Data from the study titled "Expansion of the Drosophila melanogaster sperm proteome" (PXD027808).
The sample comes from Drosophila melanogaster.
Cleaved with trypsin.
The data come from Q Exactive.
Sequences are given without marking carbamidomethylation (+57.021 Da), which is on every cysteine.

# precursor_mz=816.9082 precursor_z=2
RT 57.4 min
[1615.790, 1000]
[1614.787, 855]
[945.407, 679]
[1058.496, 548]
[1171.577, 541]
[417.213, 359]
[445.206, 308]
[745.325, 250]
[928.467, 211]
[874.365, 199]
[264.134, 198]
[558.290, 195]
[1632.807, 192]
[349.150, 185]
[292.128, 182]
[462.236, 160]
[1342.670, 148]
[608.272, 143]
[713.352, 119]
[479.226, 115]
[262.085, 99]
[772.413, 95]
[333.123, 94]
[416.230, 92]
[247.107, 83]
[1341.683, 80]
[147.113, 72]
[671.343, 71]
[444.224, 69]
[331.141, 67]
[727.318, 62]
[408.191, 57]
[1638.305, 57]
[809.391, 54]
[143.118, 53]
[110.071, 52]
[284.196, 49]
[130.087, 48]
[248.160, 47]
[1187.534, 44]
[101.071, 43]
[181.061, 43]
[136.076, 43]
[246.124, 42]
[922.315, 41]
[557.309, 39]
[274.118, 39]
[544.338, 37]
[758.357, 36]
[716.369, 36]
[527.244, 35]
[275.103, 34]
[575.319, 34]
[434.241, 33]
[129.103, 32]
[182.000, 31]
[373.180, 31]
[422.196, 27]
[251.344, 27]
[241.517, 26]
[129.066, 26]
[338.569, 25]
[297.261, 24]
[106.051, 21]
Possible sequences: {"QYGILLAEHEACTK": "confident, 99%"}
Modifications: only the fixed ones; Chemical formula: C71H113N19O23S; Monoisotopic mass: 1631.7977 Da; Precursor error: +2.5 ppm; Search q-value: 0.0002; Source protein: Dynein axonemal heavy chain 7 (Dhc36C, A0A6H2EJG3); Position in protein: 2845-2858; Taxon: Drosophila melanogaster; Observed mass: 1631.802 Da; Order not shown by the fragments: Q1-Y2
Assigned peaks: 945.407 is y8; 1058.496 is y9; 1171.577 is y10; 445.206 is b4-NH3; 745.325 is y6; 874.365 is y7; 264.134 is a2; 558.290 is b5-NH3; 1632.807 is precursor; 349.150 is b3; 292.128 is b2; 462.236 is b4; 608.272 is y5; 479.226 is y4; 262.085 is internal CT; 333.123 is internal ACT; 1341.683 is y12; 147.113 is y1; 671.343 is y12++; 444.224 is b4-H2O; 331.141 is b3-H2O; 727.318 is y6-H2O; 408.191 is y3; 110.071 is imm H; 284.196 is internal GIL; 130.087 is y1-NH3; 248.160 is y2; 101.071 is a1; 136.076 is imm Y; 557.309 is b5-H2O; 274.118 is b2-H2O; 275.103 is b2-NH3; 575.319 is b5; 434.241 is a4; 129.103 is y1-H2O